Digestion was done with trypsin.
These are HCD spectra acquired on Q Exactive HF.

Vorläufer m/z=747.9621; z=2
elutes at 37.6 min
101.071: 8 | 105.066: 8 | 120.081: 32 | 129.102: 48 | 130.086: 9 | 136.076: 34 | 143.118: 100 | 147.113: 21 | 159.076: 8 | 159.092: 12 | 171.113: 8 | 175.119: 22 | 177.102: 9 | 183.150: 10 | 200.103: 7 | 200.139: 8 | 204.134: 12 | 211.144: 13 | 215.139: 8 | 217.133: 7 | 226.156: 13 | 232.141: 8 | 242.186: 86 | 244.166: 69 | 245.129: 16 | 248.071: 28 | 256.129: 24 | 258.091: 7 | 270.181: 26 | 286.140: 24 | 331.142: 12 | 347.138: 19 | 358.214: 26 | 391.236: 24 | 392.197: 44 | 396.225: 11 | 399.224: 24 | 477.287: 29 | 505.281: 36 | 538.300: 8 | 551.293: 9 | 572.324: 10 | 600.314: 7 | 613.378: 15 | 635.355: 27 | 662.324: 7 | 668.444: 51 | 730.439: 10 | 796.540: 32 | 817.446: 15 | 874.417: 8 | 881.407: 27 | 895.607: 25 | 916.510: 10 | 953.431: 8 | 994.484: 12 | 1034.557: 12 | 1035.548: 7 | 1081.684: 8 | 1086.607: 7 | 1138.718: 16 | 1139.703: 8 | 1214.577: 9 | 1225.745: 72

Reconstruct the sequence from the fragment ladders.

Precursor m/z 747.9621 at 2+ works out to 1493.910 Da neutral mass.

We read the y series from the C-terminus, starting from water plus a proton (19.018):
y1 175.119: +156.101 = R
y2 232.141: +57.022 = G
y(n) 668.444: +436.303 = a stretch that the mass alone does not identify
y(n) 796.540: +128.096 = K
y(n) 895.607: +99.067 = V
y(n) 1081.684: +186.077 = W
y(n) 1138.718: +57.034 = G
y(n) 1225.745: +87.027 = S
Remaining mass between the last y ion and MH+: 269.17 = a gap consistent with L/I + R

Stepping through the b ions from the N-terminus, beginning from a proton (1.007):
b1 171.113: +170.106 = L/I with the terminal +57.02
b2 270.181: +99.068 = V
b(n) 600.314: +330.133 = a stretch that the mass alone does not identify

From these steps alone: (+57.02)-LVSGWVK(436.303 Da)GR. Leu and Ile weigh the same, so both are written L.

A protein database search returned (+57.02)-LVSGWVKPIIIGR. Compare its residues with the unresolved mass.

436.303: PIII, 436.305 by calculation
The peptide's calculated mass is 1493.908 Da.

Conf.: 0.85
Ions assigned: 143.118 -> a1 | 159.092 -> immonium W | 171.113 -> b1 | 175.119 -> y1 | 232.141 -> y2 | 242.186 -> a2 | 270.181 -> b2 | 331.142 -> internal-SGW | 396.225 -> b4-H2O | 600.314 -> b5 | 613.378 -> y11^2+ | 668.444 -> y6 | 796.540 -> y7 | 895.607 -> y8 | 1081.684 -> y9 | 1138.718 -> y10 | 1225.745 -> y11